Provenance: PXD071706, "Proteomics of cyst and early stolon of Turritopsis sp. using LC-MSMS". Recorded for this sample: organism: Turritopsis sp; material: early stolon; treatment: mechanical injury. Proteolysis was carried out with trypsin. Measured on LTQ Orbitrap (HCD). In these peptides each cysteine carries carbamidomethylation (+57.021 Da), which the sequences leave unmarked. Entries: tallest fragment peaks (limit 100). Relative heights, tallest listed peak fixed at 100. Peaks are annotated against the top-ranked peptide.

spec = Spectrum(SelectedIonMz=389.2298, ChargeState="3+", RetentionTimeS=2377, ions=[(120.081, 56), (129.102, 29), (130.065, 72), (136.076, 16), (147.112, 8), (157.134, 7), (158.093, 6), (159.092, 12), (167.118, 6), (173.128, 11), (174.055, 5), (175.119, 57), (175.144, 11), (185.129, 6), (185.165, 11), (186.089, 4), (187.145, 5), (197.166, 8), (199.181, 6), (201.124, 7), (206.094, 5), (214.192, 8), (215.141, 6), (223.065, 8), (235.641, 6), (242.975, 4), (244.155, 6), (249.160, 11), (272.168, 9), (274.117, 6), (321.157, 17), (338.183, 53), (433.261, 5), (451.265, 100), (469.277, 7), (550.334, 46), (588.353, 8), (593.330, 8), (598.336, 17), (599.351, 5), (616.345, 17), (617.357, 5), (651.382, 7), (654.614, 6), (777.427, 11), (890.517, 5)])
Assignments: y1 (175.119), y2 (338.183), y3 (451.265), y4 (550.334), y5 (651.382), b5 (616.345), y1-NH3 (158.093), y2-NH3 (321.157), b5-H2O (598.336), a2 (214.192), a5 (588.353), internal IS-CO (173.128), internal IS (201.124), internal SW (274.117), imm. Y (136.076), imm. W (159.092)
Possible peptides:
* KISWTVLYR - 0.99
Chemical formula: C56H88N14O13 | Calculated monoisotopic mass: 1164.6655 Da | Cleavages seen: 5 of 8 | Precursor neutral mass: 1164.668 Da | Order taken from the database: K1-W4